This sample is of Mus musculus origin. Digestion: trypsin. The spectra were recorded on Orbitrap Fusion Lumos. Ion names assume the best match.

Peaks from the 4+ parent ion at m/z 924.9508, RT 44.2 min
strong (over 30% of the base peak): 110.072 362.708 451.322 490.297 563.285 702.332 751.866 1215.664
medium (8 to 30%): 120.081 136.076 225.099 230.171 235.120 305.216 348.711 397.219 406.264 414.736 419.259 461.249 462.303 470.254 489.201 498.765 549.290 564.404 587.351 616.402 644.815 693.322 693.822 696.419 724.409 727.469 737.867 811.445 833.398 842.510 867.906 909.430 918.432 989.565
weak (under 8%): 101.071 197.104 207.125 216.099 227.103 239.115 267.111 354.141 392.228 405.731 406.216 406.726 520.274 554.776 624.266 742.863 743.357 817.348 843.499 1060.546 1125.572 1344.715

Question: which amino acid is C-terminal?
That is lysine (K).

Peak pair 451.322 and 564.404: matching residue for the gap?
The gap comes to 113.082. The residue that fits is leucine or isoleucine (L/I), residue mass 113.084.

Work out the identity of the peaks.
101.071  immonium Q
110.072  immonium H
120.081  immonium F
136.076  immonium Y
197.104  int(HS-CO)
207.125  int(PH-CO)
216.099  int(SQ)
225.099  int(HS)
227.103  int(EP)
235.120  int(PH)
239.115  int(HE-CO)
267.111  int(HE)
305.216  intact tag
354.141  int(SHE)
362.708  b4(2+)
397.219  b5-H2O(2+)
419.259  b1
451.322  y1
461.249  b6-H2O(2+)
462.303  a2
470.254  b6(2+)
489.201  int(PEFD)
490.297  b2
498.765  b7(2+)
554.776  b8-NH3(2+)
563.285  b8(2+)
564.404  y2
587.351  b3
644.815  b9(2+)
693.322  b10-H2O(2+)
693.822  b10-NH3(2+)
702.332  b10(2+)
724.409  b4
727.469  y3
742.863  b11-H2O(2+)
743.357  b11-NH3(2+)
751.866  b11(2+)
811.445  b5
833.398  b12(2+)
867.906  b13-H2O(2+)
918.432  b14-H2O(2+)
989.565  y5
1125.572  b8
1215.664  y7
1344.715  y8

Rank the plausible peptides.
(tmtpro)-NAPHSQGEYDVYSTFQSHEPEFDYLK(tmtpro) - 0.99

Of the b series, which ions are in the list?
b1, b2, b3, b4, b5, b6, b7, b8, b9, b10, b11 and b12.

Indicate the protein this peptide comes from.
Serine/threonine-protein phosphatase 2A 55 kDa regulatory subunit B gamma isoform (Ppp2r2c, Q8BG02), residues 59 to 84.

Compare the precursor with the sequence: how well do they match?
Against the calculated m/z of 924.9489, the error is +2.0 ppm.